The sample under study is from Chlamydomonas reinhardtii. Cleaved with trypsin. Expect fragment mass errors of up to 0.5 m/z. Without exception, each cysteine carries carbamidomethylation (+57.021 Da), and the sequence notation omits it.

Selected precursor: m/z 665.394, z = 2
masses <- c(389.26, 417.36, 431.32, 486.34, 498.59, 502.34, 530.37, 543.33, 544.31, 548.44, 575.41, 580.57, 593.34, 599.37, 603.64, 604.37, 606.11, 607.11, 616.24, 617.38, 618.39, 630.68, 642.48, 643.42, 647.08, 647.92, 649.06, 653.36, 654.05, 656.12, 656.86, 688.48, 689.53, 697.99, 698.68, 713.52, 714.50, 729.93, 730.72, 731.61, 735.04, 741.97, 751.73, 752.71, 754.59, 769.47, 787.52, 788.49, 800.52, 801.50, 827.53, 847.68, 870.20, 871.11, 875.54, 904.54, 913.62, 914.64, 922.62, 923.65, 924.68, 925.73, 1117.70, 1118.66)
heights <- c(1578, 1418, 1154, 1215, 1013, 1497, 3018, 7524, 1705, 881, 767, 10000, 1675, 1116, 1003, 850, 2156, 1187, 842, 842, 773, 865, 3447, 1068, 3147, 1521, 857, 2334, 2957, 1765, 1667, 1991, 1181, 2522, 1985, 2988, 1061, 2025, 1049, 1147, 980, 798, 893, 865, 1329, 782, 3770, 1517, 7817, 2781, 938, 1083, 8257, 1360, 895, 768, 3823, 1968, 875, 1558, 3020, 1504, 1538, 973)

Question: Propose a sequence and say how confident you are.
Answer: LVGFISAVPASIR (0.99)

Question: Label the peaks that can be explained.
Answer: a4 389.26, b4 417.36, a5 502.34, b5 530.37, y5 543.33, y5 iso1 544.31, b6-H2O 599.37, y6 642.48, y6 iso1 643.42, b7 688.48, y7 713.52, y7 iso1 714.50, b8-H2O 769.47, b8 787.52, b8 iso1 788.49, y8 800.52, y8 iso1 801.50, y9 913.62, y9 iso1 914.64, y11 1117.70, y11 iso1 1118.66

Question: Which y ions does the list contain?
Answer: y5, y6, y7, y8, y9 and y11.

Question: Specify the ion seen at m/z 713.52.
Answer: m/z 713.52 is due to y7, that is, the last 7 residues (AVPASIR), charge 1+.